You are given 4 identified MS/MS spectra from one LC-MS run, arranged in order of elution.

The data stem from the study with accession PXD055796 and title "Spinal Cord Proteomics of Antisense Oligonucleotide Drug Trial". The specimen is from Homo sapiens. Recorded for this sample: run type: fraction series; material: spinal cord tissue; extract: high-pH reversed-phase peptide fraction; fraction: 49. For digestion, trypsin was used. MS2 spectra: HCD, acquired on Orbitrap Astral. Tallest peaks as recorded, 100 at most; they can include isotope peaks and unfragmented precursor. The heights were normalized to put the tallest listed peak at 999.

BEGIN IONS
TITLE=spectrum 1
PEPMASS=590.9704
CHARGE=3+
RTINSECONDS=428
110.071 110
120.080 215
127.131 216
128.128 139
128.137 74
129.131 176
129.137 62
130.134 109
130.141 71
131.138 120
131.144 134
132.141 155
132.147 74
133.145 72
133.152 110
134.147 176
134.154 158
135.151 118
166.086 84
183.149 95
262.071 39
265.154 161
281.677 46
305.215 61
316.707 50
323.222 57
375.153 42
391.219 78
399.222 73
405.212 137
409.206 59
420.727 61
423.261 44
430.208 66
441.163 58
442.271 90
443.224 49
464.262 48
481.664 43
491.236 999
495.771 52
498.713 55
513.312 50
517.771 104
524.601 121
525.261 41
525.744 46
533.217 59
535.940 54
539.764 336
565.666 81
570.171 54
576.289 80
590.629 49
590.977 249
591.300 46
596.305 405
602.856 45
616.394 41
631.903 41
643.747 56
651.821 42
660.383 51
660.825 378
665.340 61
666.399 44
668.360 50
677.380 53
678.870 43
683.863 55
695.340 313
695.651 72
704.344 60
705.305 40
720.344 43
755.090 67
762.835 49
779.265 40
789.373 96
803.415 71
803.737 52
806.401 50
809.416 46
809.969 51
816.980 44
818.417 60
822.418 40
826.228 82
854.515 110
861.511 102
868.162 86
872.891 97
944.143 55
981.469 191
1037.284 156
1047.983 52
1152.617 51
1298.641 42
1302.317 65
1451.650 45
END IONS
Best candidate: [TMTpro]-HTHEGDPLESVVF
Chance of being right: 0.99
Formula: C73[13C]7H120N18[15N]2O25
Precursor error: -0.9 ppm
Neutral mass: 1769.889 Da
Peptide ends: one end was not made by the enzyme
Assigned peaks: 166.086: y1 | 265.154: y2 | 442.271: b1 | 809.416: b4 | 405.212: b4^2 | 981.469: b6 | 491.236: b6^2 | 539.764: b7^2 | 596.305: b8^2 | 660.825: b9^2 | 704.344: b10^2 | 803.415: b12^2 | 651.821: b9-H2O^2 | 695.340: b10-H2O^2 | 110.071: imm(H) | 120.080: imm(F) | 305.215: cleaved tag | 127.131: tag reporter | 128.128: tag reporter | 128.137: tag reporter | 129.131: tag reporter | 129.137: tag reporter | 130.134: tag reporter | 130.141: tag reporter | 131.138: tag reporter | 131.144: tag reporter | 132.141: tag reporter | 132.147: tag reporter | 133.145: tag reporter | 133.152: tag reporter | 134.147: tag reporter | 134.154: tag reporter | 135.151: tag reporter

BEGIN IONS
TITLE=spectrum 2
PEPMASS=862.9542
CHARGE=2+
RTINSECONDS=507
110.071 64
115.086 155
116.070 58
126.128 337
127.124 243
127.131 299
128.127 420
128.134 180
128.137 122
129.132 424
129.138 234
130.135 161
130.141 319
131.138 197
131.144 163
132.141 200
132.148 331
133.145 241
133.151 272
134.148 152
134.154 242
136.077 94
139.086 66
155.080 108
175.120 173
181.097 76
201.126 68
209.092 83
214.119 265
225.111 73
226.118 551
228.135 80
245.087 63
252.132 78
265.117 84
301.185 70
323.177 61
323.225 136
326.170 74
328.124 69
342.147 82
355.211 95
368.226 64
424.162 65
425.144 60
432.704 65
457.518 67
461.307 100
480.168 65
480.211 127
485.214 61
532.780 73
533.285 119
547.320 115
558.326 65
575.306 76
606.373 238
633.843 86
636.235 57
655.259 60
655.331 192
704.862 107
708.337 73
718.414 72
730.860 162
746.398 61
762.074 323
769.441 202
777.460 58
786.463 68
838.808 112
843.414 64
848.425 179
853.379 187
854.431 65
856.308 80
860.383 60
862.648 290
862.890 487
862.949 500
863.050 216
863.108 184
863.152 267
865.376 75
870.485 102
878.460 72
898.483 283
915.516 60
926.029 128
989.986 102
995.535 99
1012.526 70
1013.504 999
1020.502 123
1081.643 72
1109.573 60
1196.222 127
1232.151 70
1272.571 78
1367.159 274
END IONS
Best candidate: [TMTpro]-TVTYEDPQAVGGLA
Chance of being right: 0.99
Formula: C70[13C]7H122N16[15N]2O26
Precursor error: -0.9 ppm
Neutral mass: 1723.894 Da
Peptide ends: one end was not made by the enzyme
Assigned peaks: 606.373: b3 | 769.441: b4 | 898.483: b5 | 1013.504: b6 | 870.485: a5 | 854.431: precursor-NH3^2 | 862.949: precursor^2 | 214.119: int. VGG | 228.135: int. AVG | 136.077: imm(Y) | 126.128: tag reporter | 127.124: tag reporter | 127.131: tag reporter | 128.127: tag reporter | 128.134: tag reporter | 128.137: tag reporter | 129.132: tag reporter | 129.138: tag reporter | 130.135: tag reporter | 130.141: tag reporter | 131.138: tag reporter | 131.144: tag reporter | 132.141: tag reporter | 132.148: tag reporter | 133.145: tag reporter | 133.151: tag reporter | 134.148: tag reporter | 134.154: tag reporter

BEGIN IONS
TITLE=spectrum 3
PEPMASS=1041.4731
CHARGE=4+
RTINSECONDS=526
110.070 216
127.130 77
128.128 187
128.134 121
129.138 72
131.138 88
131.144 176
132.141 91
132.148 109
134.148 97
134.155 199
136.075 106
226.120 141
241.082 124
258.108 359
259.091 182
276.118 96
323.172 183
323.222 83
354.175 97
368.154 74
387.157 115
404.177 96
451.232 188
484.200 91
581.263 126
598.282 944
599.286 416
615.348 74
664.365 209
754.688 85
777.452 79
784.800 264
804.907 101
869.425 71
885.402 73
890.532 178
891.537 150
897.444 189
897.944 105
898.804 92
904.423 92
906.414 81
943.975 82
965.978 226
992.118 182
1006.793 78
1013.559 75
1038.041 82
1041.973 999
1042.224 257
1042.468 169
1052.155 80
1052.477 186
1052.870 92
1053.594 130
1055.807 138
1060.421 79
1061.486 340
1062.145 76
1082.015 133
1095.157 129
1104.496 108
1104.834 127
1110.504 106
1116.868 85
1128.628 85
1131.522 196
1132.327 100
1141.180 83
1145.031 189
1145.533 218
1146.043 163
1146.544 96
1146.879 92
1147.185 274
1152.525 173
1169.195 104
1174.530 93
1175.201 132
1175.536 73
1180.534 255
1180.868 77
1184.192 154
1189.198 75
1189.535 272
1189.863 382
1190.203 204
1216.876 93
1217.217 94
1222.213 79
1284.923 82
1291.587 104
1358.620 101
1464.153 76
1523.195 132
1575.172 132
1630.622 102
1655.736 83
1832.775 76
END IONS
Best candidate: [TMTpro]-LMDILYASEEHEGHTEEPEAEEQAHEQQPPQQE
Chance of being right: 0.90
Formula: C170[13C]7H265N45[15N]2O67S
Precursor error: -0.9 ppm
Neutral mass: 4161.863 Da
Peptide ends: one end was not made by the enzyme
Assigned peaks: 276.118: y2 | 404.177: y3 | 598.282: y5 | 664.365: b3 | 777.452: b4 | 890.532: b5 | 1053.594: b6 | 1145.031: b17^2 | 1189.198: b28^3 | 258.108: y2-H2O | 259.091: y2-NH3 | 484.200: y4-NH3 | 323.172: int. QPP | 354.175: int. QQP | 368.154: int. HTE | 451.232: int. QQPP | 110.070: imm(H) | 136.075: imm(Y) | 127.130: tag reporter | 128.128: tag reporter | 128.134: tag reporter | 129.138: tag reporter | 131.138: tag reporter | 131.144: tag reporter | 132.141: tag reporter | 132.148: tag reporter | 134.148: tag reporter | 134.155: tag reporter | 599.286: y5 M+1 | 891.537: b5 M+1 | 1145.533: b17^2 M+1 | 1146.043: b17^2 M+2 | 1146.544: b17^2 M+3 | 1189.535: b28^3 M+1 | 1189.863: b28^3 M+2 | 1190.203: b28^3 M+3

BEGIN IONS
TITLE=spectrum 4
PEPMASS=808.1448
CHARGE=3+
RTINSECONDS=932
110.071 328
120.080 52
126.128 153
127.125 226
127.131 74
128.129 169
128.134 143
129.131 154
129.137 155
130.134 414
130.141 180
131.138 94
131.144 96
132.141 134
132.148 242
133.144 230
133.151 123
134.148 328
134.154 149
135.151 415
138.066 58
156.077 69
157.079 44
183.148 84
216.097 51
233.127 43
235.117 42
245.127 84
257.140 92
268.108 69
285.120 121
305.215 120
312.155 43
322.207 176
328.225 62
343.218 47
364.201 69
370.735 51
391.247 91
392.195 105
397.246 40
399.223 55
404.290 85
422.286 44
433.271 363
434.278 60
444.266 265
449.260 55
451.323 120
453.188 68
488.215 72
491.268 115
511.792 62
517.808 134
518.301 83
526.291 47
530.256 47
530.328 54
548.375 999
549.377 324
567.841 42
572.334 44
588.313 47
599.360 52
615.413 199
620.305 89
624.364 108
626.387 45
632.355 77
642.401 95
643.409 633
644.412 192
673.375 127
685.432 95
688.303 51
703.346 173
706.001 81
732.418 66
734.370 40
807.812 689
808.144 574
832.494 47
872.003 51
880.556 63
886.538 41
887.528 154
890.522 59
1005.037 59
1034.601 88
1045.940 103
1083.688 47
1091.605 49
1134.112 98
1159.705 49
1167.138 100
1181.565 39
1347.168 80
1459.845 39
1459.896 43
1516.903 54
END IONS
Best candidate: [TMTpro]-QPIPFFVETLIFHPK[TMTpro] as its M+1 isotope
Chance of being right: 0.99
Formula: C107[13C]14H183N21[15N]4O26
Neutral mass: 2421.413 Da (M+1 peak)
Assigned peaks: 451.323: y1 | 548.375: y2 | 685.432: y3 | 343.218: y3^2 | 832.494: y4 | 1159.705: y7 | 433.271: b1 | 530.328: b2 | 643.409: b3 | 887.528: b5 | 1034.601: b6 | 1516.903: y10-H2O | 626.387: b3-NH3 | 615.413: a3 | 807.812: precursor^3 | 328.225: int. TLI | 392.195: int. PFF | 491.268: int. PFFV | 620.305: int. PFFVE | 110.071: imm(H) | 120.080: imm(F) | 305.215: cleaved tag | 126.128: tag reporter | 127.125: tag reporter | 127.131: tag reporter | 128.129: tag reporter | 128.134: tag reporter | 129.131: tag reporter | 129.137: tag reporter | 130.134: tag reporter | 130.141: tag reporter | 131.138: tag reporter | 131.144: tag reporter | 132.141: tag reporter | 132.148: tag reporter | 133.144: tag reporter | 133.151: tag reporter | 134.148: tag reporter | 134.154: tag reporter | 135.151: tag reporter | 434.278: b1 M+1 | 549.377: y2 M+1 | 644.412: b3 M+1 | 808.144: precursor^3 M+1